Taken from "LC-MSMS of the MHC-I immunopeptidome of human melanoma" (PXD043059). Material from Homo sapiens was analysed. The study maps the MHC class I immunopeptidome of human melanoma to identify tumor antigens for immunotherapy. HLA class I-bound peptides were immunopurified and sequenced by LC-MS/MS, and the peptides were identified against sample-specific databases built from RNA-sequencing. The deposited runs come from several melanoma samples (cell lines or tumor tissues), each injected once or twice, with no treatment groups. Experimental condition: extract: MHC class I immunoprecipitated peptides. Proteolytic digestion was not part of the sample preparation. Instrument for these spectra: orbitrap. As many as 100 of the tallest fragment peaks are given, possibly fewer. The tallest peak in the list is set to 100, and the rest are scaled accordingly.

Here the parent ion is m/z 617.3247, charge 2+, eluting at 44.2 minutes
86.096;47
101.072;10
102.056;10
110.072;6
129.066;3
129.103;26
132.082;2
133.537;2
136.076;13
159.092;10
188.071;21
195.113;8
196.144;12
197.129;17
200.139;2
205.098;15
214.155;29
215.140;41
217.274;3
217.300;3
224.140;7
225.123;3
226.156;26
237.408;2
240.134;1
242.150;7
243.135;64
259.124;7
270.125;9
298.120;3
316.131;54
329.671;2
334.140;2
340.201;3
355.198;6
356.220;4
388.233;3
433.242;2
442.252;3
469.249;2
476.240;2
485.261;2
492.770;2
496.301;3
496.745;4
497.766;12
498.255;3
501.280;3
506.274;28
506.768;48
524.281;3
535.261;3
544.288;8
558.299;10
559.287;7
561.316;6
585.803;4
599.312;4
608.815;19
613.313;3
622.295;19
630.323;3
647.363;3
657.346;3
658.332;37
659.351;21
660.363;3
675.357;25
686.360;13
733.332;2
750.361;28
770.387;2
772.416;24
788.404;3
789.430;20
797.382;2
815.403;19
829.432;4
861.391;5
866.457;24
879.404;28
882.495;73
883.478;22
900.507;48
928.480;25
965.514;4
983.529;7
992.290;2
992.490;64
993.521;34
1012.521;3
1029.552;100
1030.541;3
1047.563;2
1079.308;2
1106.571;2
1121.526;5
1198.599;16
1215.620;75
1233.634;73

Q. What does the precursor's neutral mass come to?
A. That works out to 1232.635 Da: (m/z − 1.00728) × 2.

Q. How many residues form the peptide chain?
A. It contains 9 residues.

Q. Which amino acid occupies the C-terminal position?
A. That is tryptophan (W).

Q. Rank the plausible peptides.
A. QLYRNPKEW (confidence 99%)

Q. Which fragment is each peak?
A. 86.096: L/I immonium, 101.072: a_1, 102.056: E immonium, 136.076: Y immonium, 159.092: W immonium, 205.098: y_1, 214.155: a_2, 224.140: b_2-H2O, 225.123: b_2-NH3, 226.156: internal PK, 242.150: b_2, 316.131: y_2-H2O, 329.671: b_5-NH3++, 334.140: y_2, 340.201: internal NPK, 355.198: internal PKE, 496.301: internal RNPK, 506.274: b_8-H2O++, 506.768: b_8-NH3++, 544.288: b_4-NH3, 559.287: y_4, 561.316: b_4, 608.815: p-NH3++, 647.363: a_5, 657.346: b_5-H2O, 658.332: b_5-NH3, 675.357: b_5, 772.416: b_6, 829.432: y_6, 882.495: b_7-H2O, 883.478: b_7-NH3, 900.507: b_7, 992.490: y_7, 1012.521: b_8-NH3, 1029.552: b_8, 1233.634: p
Likely also present: LEIEQSM(+15.99)NRV, charge 2, m/z 617.81; its peaks: 243.135: b_2, 356.220: b_3, 388.233: y_3, 485.261: b_4, 622.295: y_5, 750.361: y_6, 879.404: y_7, 1121.526: y_9